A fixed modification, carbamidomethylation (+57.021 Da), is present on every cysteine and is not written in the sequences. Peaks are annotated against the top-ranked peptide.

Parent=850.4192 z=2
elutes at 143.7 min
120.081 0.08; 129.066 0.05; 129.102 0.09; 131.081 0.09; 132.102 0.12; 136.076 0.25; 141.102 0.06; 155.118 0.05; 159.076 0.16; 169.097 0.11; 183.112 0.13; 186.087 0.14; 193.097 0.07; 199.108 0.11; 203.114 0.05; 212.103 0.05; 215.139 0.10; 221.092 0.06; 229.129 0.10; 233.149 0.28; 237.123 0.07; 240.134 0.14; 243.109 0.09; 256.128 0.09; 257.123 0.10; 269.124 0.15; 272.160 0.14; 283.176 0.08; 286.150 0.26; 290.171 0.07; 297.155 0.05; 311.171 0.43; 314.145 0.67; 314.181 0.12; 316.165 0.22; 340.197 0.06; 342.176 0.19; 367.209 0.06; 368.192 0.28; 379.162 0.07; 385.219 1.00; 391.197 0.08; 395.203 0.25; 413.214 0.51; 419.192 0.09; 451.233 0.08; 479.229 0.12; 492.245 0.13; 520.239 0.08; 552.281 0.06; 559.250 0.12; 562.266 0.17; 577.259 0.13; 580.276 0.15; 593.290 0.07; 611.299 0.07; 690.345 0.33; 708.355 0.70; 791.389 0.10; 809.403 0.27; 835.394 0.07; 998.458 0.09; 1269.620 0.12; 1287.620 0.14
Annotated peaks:
y1 +L: 132.10
y2 +T: 233.15
y3 +G: 290.17
y6 +TGY: 611.30
y7 +P: 708.36
y8 +T: 809.40
y12: 1287.62
b2 +AG: 129.07
b3 +G: 186.09
b4 +A: 257.12
b5 +G: 314.15
b6 +V: 413.21
y2-18: 215.14
y3-18: 272.16
y5-18: 492.25
y6-18: 593.29
y7-18: 690.35
y8-18: 791.39
y12-18: 1269.62
b6-18: 395.20
a4: 229.13
a5: 286.15
a6: 385.22
int TG-28: 131.08
int PA-28: 141.10
int TG: 159.08
int PA: 169.10
int GY-28: 193.10
int TP: 199.11
int GY: 221.09
int GGAG: 243.11
int PTG: 256.13
int PAF: 316.17
int TGYG: 379.16
int PTGY: 419.19
int PAFY: 479.23
int PTGYGT: 577.26
int PAFYT: 580.28
imm(F): 120.08
imm(Y): 136.08
Peptide call: AGGAGVPAFYTPTGYGTL [almost certain, 99%]
Mods: none
Formula: C79H114N18O24
Monoisotopic mass: 1698.8253 Da
Backbone bonds with an ion: 11 of 17
Neutral mass: 1698.824 Da
Order not shown by the fragments: A1-G2, P7-Y10, T13-Y15

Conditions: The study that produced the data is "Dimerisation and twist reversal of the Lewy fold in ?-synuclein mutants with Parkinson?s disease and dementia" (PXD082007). This sample is of Homo sapiens origin. The sample: material: brain; extract: sarkosyl-insoluble fraction; clinical group: Parkinson's disease; method: label-free LC-MS/MS, Q Exactive Plus. Digestion enzyme: trypsin. Spectra were acquired by HCD fragmentation.